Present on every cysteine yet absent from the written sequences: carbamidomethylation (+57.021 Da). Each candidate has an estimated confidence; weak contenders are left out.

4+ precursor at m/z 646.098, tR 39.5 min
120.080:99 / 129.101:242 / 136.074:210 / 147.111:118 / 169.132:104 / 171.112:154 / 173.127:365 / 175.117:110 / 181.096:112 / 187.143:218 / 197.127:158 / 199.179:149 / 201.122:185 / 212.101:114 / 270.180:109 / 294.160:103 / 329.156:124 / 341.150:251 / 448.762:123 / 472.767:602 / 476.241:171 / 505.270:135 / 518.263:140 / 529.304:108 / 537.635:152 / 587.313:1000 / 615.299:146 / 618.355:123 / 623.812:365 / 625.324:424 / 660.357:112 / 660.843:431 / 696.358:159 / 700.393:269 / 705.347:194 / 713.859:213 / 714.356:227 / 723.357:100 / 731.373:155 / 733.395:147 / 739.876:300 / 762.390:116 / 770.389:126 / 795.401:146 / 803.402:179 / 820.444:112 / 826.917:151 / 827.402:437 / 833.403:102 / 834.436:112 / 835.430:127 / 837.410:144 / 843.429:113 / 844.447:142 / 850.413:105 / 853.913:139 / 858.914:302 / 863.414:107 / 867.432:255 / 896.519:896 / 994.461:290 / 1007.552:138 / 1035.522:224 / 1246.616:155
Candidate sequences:
- PIANHTVTNSPNPTLQPVIPGGAASK (prob. 0.90)
PTMs: none
Elemental formula: C113H185N33O36
Calculated mass: 2580.3660 Da
Share of listed intensity explained: 37%
Cleavages seen: 8 of 25
Protein match: SWI/SNF chromatin-remodeling complex subunit SNF5 (SNF5, P18480)
Observed mass: 2580.363 Da
Order not shown by the fragments: P1-V7, N9-S10, P11-N12, P13-Q16, P17-V18, P20-S25
Ion assignments: 147.111 = y1 | 587.313 = y7 | 294.160 = y7++ | 700.393 = y8 | 896.519 = y10 | 448.762 = y10++ | 733.395 = b7 | 834.436 = b8 | 1035.522 = b10 | 518.263 = b10++ | 1246.616 = b12 | 623.812 = b12++ | 843.429 = b16++ | 129.101 = y1-H2O | 1007.552 = y11-NH3 | 615.299 = b12-NH3++ | 713.859 = b14-H2O++ | 714.356 = b14-NH3++ | 770.389 = b15-H2O++ | 212.101 = int(PGG)

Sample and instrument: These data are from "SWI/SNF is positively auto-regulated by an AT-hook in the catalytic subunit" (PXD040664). The sample is from Saccharomyces cerevisiae. Experimental condition: material: purified SWI/SNF complex bound to nucleosomes; treatment: BS3 crosslinking; dose: 115 uM BS3; time: 2 h crosslinking. Cleavage enzyme: trypsin. Acquisition: HCD on LTQ Orbitrap Elite.